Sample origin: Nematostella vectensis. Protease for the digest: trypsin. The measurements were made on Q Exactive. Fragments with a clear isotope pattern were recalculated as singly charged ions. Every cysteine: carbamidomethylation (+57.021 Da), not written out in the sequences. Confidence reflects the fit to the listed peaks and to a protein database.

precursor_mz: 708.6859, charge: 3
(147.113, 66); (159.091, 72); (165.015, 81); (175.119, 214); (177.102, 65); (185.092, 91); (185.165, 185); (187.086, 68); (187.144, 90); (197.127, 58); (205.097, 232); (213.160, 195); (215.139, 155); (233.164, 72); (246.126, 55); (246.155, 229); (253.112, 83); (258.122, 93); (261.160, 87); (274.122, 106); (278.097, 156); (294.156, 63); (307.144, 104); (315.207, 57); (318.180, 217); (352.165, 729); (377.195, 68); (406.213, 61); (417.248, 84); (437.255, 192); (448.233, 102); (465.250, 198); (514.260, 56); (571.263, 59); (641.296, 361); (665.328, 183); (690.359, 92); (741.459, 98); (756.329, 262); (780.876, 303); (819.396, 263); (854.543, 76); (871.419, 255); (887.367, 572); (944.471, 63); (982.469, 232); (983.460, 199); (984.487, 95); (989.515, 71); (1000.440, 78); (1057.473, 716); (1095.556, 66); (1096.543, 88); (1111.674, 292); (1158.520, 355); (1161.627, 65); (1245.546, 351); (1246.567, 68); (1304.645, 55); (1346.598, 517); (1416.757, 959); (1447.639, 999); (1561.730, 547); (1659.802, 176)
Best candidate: FGFLVLTTSTGIMDHEEAR
Probability correct: 99%
PTMs: none | Elemental formula: C94H146N24O30S | Precursor mass error: +0.1 ppm | Share of listed intensity explained: 60% | Cleavages seen: 14 of 18 | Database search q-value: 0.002 | Stretches of unproven order: F1-G2, G11-I12, H15-E17
Identified fragments: 175.119 y1; 246.155 y2; 641.296 y5; 756.329 y6; 887.367 y7; 1057.473 y9; 1158.520 y10; 1245.546 y11; 1346.598 y12; 1447.639 y13; 780.876 y14^2; 1659.802 y15; 205.097 b2; 352.165 b3; 465.250 b4; 187.086 b2-H2O; 177.102 a2; 437.255 a4; 185.165 int(LV-CO); 187.144 int(LT-CO); 197.127 int(LT-H2O); 213.160 int(LV); 215.139 int(LT); 233.164 int(FL-CO); 261.160 int(FL); 318.180 int(GFL); 417.248 int(GFLV)